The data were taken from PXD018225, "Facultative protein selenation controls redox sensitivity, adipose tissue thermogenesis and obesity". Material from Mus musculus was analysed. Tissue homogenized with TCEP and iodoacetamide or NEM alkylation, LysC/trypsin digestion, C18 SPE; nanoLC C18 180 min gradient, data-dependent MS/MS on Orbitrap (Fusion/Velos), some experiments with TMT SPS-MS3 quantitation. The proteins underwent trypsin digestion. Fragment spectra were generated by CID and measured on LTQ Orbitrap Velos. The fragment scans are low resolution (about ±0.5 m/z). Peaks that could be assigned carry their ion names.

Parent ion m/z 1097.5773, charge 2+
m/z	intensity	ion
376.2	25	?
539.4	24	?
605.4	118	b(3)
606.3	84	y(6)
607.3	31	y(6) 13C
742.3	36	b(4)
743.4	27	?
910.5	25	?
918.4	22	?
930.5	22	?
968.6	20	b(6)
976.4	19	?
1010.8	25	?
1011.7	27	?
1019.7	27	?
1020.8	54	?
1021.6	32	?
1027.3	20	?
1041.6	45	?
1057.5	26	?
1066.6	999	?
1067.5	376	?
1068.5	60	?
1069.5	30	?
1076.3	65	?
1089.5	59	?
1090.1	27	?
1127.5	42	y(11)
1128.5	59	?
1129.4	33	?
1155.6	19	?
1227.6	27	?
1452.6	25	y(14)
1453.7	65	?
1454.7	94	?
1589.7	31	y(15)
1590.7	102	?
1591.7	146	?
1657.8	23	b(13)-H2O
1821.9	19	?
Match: [TMT6plex]-LFDHPEVPTPPESASVSR - good, 90%
Modifications: a TMT 6/10/11-plex tag on the N-terminus; Calculated mass: 2193.1269 Da; Share of listed intensity explained: 14%; Cleavages seen: 5 of 17; Species: Mus musculus; Measured neutral mass: 2193.140 Da